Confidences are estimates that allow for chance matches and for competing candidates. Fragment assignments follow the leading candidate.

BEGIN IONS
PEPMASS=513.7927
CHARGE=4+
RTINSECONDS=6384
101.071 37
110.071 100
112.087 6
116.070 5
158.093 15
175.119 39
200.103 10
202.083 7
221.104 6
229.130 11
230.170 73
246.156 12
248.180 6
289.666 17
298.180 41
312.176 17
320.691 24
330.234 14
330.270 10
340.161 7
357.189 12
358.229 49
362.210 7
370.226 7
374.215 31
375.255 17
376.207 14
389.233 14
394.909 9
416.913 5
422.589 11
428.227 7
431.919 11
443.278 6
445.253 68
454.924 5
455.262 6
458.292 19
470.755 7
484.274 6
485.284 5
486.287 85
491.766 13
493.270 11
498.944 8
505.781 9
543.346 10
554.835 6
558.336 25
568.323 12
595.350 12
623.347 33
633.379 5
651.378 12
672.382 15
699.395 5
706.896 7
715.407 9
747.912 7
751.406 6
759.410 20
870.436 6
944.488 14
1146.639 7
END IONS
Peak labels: imm Q 101.071; imm H 110.071; imm R-NH3 112.087; y1-NH3 158.093; y1 175.119; AQ internal 200.103; SN internal 202.083; y2-NH3 229.130; cleaved tag 230.170; y2 246.156; b3++ 312.176; a1 330.234; y3-NH3 357.189; b1 358.229; b5+++ 370.226; y3 374.215; b4++ 376.207; b6+++ 389.233; y4-NH3 428.227; b7+++ 431.919; y4 445.253; a2 458.292; b2 486.287; b9+++ 498.944; QK[TMT6plex]G internal 543.346; b5++ 554.835; y5 558.336; a3 595.350; b3 623.347; y10++ 651.378; y6 672.382; y11-NH3++ 706.896; y11++ 715.407; b9++ 747.912; b4 751.406; y7 759.410; y8-NH3 870.436; y9 944.488
Candidate: [TMT6plex]-QQHQK[TMT6plex]GQSNLAQAR (99%)
Formula: C80[13C]8H148N28[15N]2O26; Precursor mass error: +1.3 ppm; Bond coverage: 13 of 13; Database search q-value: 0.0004; Taxon: Mus musculus; Neutral mass: 2051.142 Da

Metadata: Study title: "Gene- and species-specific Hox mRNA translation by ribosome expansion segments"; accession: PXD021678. organism=Mus musculus. Recorded for this sample: strain: C3H/10T1/2; material: cell lysate; extract: 4xS1m aptamer RNA pulldown, RNase A eluate. Peptides were generated by digestion with trypsin. The fragmentation method was HCD, and the measurements were made on LTQ Orbitrap Elite.